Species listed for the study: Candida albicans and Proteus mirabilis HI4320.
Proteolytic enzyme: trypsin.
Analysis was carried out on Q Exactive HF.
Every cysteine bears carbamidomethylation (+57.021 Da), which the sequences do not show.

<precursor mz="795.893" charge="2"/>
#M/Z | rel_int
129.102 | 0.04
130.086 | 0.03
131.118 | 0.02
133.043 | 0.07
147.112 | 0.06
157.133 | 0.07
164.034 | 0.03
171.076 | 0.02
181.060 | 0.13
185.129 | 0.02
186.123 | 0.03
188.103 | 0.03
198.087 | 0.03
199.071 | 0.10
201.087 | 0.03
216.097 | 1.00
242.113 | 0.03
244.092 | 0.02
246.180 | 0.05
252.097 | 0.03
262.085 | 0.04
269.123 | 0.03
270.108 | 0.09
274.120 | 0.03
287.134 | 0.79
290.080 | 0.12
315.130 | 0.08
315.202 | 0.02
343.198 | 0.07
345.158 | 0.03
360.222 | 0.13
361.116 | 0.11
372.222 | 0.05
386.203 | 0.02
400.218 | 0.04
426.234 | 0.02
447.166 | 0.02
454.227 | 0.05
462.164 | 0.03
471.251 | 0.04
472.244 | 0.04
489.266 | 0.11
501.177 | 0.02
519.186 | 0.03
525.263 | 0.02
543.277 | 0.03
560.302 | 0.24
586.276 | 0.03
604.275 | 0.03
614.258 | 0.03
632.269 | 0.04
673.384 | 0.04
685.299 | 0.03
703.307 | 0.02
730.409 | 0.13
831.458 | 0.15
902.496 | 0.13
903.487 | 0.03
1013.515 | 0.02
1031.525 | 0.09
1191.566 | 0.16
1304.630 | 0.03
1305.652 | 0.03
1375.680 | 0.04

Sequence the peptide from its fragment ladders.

The neutral mass calculated from the precursor m/z 795.893 and charge 2+ is 1589.771 Da.

y series (read from the C-terminus; start 19.018, water plus a proton):
y1 147.112: +128.094 = K
y2 246.180: +99.068 = V
y3 360.222: +114.042 = N
y4 489.266: +129.044 = E
y5 560.302: +71.036 = A
y6 673.384: +113.082 = L/I
y7 730.409: +57.025 = G
y8 831.458: +101.049 = T
y9 902.496: +71.038 = A
y10 1031.525: +129.029 = E
y11 1191.566: +160.041 = C(+57.02)
y13 1375.680: +184.114 = tentatively A + L/I, order unknown
The gap from the last y ion to the whole peptide (MH+) is 215.10, which corresponds to tentatively N + T, or Q + S, order unknown

Beginning at a proton (1.007), read the b ions from the N-terminus:
b2 216.097: +215.090 = tentatively N + T, or Q + S, order unknown
b3 287.134: +71.037 = A
b4 400.218: +113.084 = L/I

What the steps support is [gap 215.090]ALCEATGLAENVK; they leave the rest open. Read L as L or I.

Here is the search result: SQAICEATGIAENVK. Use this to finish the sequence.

Gap 215.090 -> SQ (215.091)
Whole peptide: calculated 1589.772 Da, measured 1589.771.

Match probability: 99%
Assignments: 216.097 b2 | 287.134 b3 | 560.302 y5 | 1191.566 y11 | 831.458 y8 | 360.222 y3 | 730.409 y7 | 902.496 y9 | 290.080 internal-CE | 361.116 internal-CEA | 489.266 y4 | 199.071 b2-NH3 | 270.108 b3-NH3 | 1031.525 y10 | 315.130 internal-AEN | 343.198 y3-NH3 | 157.133 internal-AI-CO | 133.043 imm. C(cam) | 147.112 y1 | 372.222 a4 | 246.180 y2 | 400.218 b4 | 262.085 internal-CE-CO | 673.384 y6 | 1375.680 y13 | 472.244 y4-NH3 | 471.251 y4-H2O | 129.102 y1-H2O | 543.277 y5-NH3 | 345.158 internal-AIC | 269.123 b3-H2O | 201.087 internal-EA | 188.103 a2 | 198.087 b2-H2O | 462.164 internal-CEAT | 130.086 y1-NH3 | 274.120 internal-IC | 244.092 internal-EN | 1013.515 y10-H2O | 185.129 internal-AI